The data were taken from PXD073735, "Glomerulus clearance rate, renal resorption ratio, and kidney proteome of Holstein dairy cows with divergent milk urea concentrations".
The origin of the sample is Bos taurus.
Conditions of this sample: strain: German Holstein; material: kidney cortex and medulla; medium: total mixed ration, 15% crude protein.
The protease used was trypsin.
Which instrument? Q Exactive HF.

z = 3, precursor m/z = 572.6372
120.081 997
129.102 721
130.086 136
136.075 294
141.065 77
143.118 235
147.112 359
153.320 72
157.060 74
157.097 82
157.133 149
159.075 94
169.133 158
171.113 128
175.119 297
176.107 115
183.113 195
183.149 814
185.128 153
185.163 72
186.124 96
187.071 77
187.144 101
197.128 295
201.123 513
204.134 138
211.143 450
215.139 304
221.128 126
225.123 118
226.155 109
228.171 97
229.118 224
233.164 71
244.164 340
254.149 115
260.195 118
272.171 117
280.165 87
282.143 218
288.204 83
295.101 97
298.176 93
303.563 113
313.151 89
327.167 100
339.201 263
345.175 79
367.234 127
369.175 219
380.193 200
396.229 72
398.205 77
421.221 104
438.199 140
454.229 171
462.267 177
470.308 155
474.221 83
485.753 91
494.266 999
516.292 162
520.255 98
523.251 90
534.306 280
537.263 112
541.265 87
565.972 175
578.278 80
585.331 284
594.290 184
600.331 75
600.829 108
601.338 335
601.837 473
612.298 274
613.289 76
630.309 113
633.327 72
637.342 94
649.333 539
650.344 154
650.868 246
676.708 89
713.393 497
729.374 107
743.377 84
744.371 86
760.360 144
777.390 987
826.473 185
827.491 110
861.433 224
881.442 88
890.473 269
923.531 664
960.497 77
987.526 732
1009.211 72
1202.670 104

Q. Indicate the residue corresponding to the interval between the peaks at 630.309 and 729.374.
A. The interval measures 99.065 and matches valine (V), residue mass 99.068.

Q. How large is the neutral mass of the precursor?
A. 1714.890 Da = 3 × (m/z − 1.00728).

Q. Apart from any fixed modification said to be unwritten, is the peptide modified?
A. Yes, the peptide carries oxidation on M14.

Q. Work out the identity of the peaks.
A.
- 175.119: y1 +R
- 421.221: y3 +M(ox)V
- 534.306: y4 +L
- 649.333: y5 +D
- 777.390: y6 +Q
- 890.473: y7 +L
- 987.526: y8 +P
- 494.266: y8++
- 229.118: b2 +EV
- 474.221: b5 +ASS
- 630.309: b7 +VG
- 729.374: b8 +V
- 470.308: y4-CH4SO
- 516.292: y4-H2O
- 585.331: y5-CH4SO
- 713.393: y6-CH4SO
- 760.360: y6-NH3
- 380.193: y6-H2O++
- 826.473: y7-CH4SO
- 923.531: y8-CH4SO
- 462.267: y8-CH4SO++
- 485.753: y8-NH3++
- 282.143: b3-H2O
- 369.175: b4-H2O
- 612.298: b7-H2O
- 201.123: a2
- 254.149: internal GVP
- 339.201: internal PLQ
- 345.175: internal VASS
- 367.234: internal GVPL
- 454.229: internal PLQD

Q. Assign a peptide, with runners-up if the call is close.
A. EVASSVGVPLQDLM(ox)VR
Conf.: 0.99

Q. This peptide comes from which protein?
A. Aspartyl aminopeptidase (DNPEP, Q2HJH1), residues 389 to 404.

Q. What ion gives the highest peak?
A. Ion y8++ is the peak at m/z 494.266: the last 8 residues (PLQDLMVR), charge 2+.

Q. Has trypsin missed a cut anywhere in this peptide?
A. Missed cleavages: none.